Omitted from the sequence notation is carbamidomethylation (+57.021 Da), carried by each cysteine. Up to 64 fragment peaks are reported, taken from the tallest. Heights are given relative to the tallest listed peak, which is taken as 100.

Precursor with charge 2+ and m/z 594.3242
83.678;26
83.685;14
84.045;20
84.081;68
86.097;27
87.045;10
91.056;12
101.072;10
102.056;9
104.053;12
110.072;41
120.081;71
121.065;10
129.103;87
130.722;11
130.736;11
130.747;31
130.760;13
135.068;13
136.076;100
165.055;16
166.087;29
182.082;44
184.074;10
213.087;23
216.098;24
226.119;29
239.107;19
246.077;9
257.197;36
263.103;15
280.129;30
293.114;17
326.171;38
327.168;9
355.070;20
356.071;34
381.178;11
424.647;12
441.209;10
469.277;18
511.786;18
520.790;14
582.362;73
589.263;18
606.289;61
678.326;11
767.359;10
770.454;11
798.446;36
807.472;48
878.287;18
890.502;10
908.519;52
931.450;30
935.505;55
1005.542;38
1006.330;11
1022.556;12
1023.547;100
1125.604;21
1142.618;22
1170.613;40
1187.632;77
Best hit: KKPDLPQTNF [confident]
PTMs: none | Elemental formula: C54H86N14O16 | Calculated monoisotopic mass: 1186.6346 Da | Mass error: -0.7 ppm | Matched intensity: 41% | Bond coverage: 6 of 9 | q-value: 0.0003 | From protein: RING-type E3 ubiquitin-protein ligase PPIL2 (PPIL2, Q13356) | Taxon: Homo sapiens | Observed mass: 1186.634 Da | Stretches of unproven order: P3-D4, P6-Q7
Interpreted peaks:
b5: 582.362
immonium F: 120.081
immonium K-NH3: 84.081
y5: 606.289
b8: 908.519
b7: 807.472
b9-NH3: 1005.542
int(PDL): 326.171
b2: 257.197
y2: 280.129
y8: 931.450
y1: 166.087
immonium L/I: 86.097
immonium Q-NH3: 84.045
y5-NH3: 589.263
b9++: 511.786
b4: 469.277
y2-NH3: 263.103
b9: 1022.556
y3: 381.178
int(PQTN): 441.209
b8-H2O: 890.502
immonium Q: 101.072
int(PQT): 327.168

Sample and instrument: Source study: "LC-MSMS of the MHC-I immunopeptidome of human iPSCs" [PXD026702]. The sample was prepared from Homo sapiens. The experiment did not involve protease digestion of the sample. Measured on Q Exactive HF.